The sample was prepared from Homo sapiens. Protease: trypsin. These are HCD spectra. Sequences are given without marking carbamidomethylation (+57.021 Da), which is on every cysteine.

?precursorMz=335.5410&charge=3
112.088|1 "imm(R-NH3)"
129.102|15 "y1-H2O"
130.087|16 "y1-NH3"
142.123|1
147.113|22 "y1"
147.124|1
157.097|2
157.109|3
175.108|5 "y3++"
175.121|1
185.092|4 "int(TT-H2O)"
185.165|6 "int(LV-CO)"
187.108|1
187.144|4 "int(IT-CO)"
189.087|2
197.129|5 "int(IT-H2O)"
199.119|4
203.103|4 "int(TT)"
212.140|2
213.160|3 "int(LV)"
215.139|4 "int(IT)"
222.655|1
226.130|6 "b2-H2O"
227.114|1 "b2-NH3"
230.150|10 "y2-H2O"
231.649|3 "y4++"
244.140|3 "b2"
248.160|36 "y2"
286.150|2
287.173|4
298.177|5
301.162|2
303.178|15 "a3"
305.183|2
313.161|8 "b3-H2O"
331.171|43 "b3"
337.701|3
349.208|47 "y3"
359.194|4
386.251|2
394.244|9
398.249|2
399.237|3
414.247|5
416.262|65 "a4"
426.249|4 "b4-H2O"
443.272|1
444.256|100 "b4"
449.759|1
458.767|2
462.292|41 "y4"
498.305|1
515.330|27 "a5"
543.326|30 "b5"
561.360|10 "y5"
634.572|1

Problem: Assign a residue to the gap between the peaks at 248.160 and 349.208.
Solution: Gap: 101.048 | Match: threonine (T) | Residue mass: 101.048

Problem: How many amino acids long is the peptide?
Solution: Peptide length = 9 residues.

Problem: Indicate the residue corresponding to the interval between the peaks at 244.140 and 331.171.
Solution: gap=87.031; residue=serine (S); residue mass=87.032

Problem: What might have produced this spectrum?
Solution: RSSLVITTK
Reliability: 99%

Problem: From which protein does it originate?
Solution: Voltage-gated potassium channel subunit beta-1 (KCNAB1, Q14722), residues 162 to 170 (other genes whose proteins hold it: 1).

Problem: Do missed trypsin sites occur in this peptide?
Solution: The chain stayed uncut after R1, which makes 1.

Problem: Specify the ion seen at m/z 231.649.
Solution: The ion observed at m/z 231.649 is y4++. It represents the last 4 residues (ITTK), charge 2+.

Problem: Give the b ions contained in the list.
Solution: b2, b3, b4 and b5.